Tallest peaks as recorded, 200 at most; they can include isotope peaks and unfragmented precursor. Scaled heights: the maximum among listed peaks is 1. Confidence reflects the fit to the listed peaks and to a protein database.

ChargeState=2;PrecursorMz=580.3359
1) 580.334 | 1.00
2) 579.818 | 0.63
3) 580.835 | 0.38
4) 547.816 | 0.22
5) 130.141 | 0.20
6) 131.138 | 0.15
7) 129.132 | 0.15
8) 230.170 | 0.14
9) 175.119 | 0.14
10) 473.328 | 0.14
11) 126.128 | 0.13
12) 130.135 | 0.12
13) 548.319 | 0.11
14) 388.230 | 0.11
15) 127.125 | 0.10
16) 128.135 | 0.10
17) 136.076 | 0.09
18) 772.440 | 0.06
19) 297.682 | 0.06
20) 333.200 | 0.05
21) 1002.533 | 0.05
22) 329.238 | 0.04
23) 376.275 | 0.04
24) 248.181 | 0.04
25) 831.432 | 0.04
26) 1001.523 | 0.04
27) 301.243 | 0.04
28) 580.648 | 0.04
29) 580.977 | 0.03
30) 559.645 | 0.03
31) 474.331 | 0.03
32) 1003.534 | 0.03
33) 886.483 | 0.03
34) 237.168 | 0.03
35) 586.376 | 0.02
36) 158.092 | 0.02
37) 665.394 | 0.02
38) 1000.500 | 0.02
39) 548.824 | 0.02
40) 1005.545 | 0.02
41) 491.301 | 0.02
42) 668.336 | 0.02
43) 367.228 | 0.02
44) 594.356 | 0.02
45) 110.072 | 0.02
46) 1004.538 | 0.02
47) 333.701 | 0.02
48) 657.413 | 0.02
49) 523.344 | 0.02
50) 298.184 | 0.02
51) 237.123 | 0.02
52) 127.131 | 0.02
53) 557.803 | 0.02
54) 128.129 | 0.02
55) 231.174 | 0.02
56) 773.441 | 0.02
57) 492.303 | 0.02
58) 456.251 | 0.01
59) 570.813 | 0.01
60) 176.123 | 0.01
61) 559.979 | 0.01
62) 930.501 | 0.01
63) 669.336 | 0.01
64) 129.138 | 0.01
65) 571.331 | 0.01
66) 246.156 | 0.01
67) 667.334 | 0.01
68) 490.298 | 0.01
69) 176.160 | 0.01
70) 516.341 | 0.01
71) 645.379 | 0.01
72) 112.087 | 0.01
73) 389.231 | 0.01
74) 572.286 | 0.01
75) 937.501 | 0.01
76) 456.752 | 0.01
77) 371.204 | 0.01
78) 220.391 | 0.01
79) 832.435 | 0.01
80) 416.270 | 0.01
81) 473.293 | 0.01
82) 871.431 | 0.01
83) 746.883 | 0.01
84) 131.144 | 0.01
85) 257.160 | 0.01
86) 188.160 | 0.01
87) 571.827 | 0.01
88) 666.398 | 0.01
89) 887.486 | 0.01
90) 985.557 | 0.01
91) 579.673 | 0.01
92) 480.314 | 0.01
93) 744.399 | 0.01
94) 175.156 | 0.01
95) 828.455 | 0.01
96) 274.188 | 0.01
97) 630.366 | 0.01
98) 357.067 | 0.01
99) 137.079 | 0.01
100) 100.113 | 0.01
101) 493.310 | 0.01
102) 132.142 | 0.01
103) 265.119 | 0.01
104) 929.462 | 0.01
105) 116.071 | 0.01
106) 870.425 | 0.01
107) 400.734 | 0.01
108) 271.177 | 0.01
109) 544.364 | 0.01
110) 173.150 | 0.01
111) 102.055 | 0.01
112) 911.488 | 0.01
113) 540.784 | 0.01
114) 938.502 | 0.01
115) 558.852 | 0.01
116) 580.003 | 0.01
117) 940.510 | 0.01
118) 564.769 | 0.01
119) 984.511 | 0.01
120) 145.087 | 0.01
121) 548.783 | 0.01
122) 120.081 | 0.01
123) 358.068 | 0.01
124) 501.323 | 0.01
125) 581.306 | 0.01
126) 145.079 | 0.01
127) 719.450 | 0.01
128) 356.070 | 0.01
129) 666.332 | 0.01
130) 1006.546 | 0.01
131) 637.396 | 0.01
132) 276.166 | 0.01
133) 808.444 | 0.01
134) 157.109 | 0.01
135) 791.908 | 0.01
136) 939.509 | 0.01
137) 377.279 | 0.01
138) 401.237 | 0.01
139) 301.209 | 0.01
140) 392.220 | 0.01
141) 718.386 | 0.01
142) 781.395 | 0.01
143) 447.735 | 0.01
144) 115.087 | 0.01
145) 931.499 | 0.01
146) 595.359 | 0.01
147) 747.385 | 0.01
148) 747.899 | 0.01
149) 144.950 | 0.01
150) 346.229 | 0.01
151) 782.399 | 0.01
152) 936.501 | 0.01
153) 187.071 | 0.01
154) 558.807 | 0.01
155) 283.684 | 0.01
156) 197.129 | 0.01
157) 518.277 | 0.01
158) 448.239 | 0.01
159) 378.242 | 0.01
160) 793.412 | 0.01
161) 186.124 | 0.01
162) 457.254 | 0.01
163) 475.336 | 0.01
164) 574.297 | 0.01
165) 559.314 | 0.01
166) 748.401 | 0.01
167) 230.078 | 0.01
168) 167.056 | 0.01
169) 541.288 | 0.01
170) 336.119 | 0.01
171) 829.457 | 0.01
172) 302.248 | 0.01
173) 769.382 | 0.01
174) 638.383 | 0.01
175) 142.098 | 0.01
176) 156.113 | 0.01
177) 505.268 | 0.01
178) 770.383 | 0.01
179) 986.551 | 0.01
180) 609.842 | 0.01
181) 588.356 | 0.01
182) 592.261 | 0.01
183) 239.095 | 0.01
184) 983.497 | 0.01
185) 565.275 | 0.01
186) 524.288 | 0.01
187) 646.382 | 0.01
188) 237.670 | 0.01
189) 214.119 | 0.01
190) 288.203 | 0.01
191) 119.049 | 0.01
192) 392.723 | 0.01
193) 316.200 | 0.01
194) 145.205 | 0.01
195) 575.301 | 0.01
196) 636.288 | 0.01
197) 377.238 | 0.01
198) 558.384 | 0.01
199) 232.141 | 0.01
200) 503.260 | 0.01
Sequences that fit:
- [TMT6plex]-VSGLADNVR	secure, 99%
Modifications: a TMT 6/10/11-plex tag on the N-terminus | Chemical formula: C46[13C]4H87N14[15N]O16 | Matched intensity: 54% | Bond coverage: 8 of 8 | Taxon: Oceanidesulfovibrio marinus | Observed mass: 1158.657 Da
Marked peaks: y(1) = 175.119; y(2) = 274.188; y(3) = 388.230; y(4) = 503.260; y(5) = 574.297; y(7) = 744.399; y(8) = 831.432; b(1) = 329.238; b(2) = 416.270; b(3) = 473.293; b(4) = 586.376; b(5) = 657.413; b(6) = 772.440; b(7) = 886.483; b(8) = 985.557; y(1)-18 = 157.109; y(1)-17 = 158.092; y(2)-17 = 257.160; y(3)-17 = 371.204; a(1) = 301.243; a(4) = 558.384; parent-18^2 = 571.331; parent^2 = 580.334; imm. R-17 = 112.087; intact tag = 230.170; tag reporter = 126.128; tag reporter = 127.125; tag reporter = 127.131; tag reporter = 128.129; tag reporter = 128.135; tag reporter = 129.132; tag reporter = 129.138; tag reporter = 130.135; tag reporter = 130.141; tag reporter = 131.138; tag reporter = 131.144; tag reporter 13C = 132.142; y(1) 13C = 176.123; intact tag 13C = 231.174; a(1) 13C = 302.248; y(3) 13C = 389.231; parent^2 13C = 580.835; b(6) 13C = 773.441; y(8) 13C = 832.435; b(7) 13C = 887.486

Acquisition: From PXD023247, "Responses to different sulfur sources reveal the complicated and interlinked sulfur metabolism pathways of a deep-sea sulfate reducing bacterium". The sample was taken from Oceanidesulfovibrio marinus. Experimental condition: run type: fraction series; strain: CS1; material: cells. The proteins underwent trypsin digestion. Acquisition: HCD on Q Exactive Plus.